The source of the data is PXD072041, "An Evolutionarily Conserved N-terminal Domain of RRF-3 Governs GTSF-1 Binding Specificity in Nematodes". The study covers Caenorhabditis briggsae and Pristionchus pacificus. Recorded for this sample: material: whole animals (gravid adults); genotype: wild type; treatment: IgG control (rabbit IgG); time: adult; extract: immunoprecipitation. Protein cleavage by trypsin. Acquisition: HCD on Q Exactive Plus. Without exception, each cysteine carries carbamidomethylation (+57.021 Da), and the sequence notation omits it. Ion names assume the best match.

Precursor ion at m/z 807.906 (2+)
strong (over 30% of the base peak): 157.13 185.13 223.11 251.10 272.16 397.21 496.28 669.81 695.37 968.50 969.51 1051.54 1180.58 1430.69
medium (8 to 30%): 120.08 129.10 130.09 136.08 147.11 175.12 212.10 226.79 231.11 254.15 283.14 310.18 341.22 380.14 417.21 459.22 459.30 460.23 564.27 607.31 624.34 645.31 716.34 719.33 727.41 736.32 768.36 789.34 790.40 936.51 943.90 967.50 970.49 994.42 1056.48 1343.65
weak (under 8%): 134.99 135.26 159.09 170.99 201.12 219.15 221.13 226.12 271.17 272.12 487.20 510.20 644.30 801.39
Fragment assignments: 147.11 is y1 +K, 310.18 is y2 +Y, 397.21 is y3 +S, 496.28 is y4 +V, 624.34 is y5 +Q, 695.37 is y6 +A, 936.51 is y8 +QL, 1051.54 is y9 +D, 1180.58 is y10 +E, 1343.65 is y11 +Y, 1430.69 is y12 +S, 185.13 is b2 +AI, 272.16 is b3 +S, 564.27 is b5 +YE, 129.10 is y1-H2O, 130.09 is y1-NH3, 607.31 is y5-NH3, 254.15 is b3-H2O, 417.21 is b4-H2O, 789.34 is b7-H2O, 157.13 is a2, 201.12 is int. IS, 223.11 is int. SY-CO, 251.10 is int. SY, 380.14 is int. SYE, 136.08 is immonium Y
Ranked matches:
1. AISYEDQLAQVSYK: 0.99
Modified residues: none | Molecular formula: C72H111N17O25 | Explained intensity: 63% | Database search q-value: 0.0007 | From protein: COP9 signalosome complex subunit 4 (WBGene00092909, A0A8R1U3L7) | Location: 115-128 | Species: Pristionchus pacificus | Precursor neutral mass: 1613.797 Da | Order not shown by the fragments: A1-I2, Q7-L8